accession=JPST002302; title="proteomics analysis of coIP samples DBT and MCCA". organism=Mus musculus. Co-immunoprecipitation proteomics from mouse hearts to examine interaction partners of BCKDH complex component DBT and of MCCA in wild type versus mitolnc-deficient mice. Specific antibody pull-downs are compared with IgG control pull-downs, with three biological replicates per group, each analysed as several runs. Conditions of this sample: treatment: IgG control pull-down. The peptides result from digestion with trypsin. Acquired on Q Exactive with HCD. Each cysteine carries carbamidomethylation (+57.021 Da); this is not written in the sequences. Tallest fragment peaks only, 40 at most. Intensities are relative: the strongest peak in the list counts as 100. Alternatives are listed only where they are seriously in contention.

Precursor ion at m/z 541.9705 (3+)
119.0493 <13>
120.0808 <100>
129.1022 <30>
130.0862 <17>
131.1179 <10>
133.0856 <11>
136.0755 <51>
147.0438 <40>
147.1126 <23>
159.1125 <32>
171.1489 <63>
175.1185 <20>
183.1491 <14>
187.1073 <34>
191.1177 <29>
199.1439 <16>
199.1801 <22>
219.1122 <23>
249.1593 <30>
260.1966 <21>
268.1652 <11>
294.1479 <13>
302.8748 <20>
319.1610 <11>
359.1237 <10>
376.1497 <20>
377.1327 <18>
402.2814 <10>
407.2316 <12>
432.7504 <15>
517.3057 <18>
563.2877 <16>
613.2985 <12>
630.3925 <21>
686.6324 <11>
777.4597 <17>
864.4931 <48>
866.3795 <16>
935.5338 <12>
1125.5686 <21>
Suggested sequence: ALNDKFASFIDKVR
Assignment confidence: 70%
Alternative assignments: ALNNKFASFIDKVR isolated at M+1 (prob. 10%); another sequence or form (prob. 20%)
Measured neutral mass: 1622.890 Da
Peak assignments under the best match: [(175.1185, "y1"), (402.2814, "y3"), (517.3057, "y4"), (630.3925, "y5"), (777.4597, "y6"), (864.4931, "y7"), (432.7504, "y7 2+"), (935.5338, "y8"), (120.0808, "F immonium")]